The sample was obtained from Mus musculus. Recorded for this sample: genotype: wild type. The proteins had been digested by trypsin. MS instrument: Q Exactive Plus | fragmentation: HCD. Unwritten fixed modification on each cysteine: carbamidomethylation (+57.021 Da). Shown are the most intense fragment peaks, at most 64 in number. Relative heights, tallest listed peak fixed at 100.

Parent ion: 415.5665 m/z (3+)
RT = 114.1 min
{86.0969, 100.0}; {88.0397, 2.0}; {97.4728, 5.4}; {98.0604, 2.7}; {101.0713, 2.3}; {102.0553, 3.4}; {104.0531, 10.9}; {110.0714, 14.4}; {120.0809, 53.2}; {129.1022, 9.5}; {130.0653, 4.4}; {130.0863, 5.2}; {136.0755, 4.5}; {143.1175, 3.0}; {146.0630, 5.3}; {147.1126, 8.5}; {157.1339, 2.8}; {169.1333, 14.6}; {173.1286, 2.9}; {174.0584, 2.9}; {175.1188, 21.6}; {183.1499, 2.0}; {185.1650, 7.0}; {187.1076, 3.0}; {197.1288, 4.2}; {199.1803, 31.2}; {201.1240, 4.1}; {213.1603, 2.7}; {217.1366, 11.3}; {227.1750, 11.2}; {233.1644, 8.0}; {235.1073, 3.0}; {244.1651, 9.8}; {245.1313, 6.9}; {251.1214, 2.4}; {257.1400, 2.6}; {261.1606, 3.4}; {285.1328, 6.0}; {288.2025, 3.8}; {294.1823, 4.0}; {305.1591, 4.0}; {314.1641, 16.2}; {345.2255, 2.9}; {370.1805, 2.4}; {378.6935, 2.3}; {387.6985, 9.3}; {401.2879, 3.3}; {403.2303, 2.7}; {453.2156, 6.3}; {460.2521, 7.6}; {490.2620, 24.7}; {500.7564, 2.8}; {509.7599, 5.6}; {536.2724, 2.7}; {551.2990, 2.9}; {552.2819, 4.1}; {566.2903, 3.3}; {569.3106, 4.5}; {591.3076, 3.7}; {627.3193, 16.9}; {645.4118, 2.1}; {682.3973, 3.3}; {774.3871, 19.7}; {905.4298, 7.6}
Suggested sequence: LLLMFHSLDR
Estimated confidence: 0.99
Not ruled out: none
Error: +2.4 ppm
Observed mass: 1243.678 Da
Residues the ladder does not order: L8-D9
Interpreted peaks:
imm. L/I: 86.0969
imm. D: 88.0397
imm. M: 104.0531
imm. H: 110.0714
imm. F: 120.0809
SL-CO internal: 173.1286
y1: 175.1188
a2: 199.1803
SL internal: 201.1240
LM-CO internal: 217.1366
b2: 227.1750
LM internal: 245.1313
FH-CO internal: 257.1400
FH internal: 285.1328
y5-H2O++: 305.1591
y5++: 314.1641
y6-H2O++: 378.6935
y6++: 387.6985
y3: 403.2303
y7++: 453.2156
y4: 490.2620
y8-H2O++: 500.7564
y8++: 509.7599
y5: 627.3193
y6: 774.3871
y7: 905.4298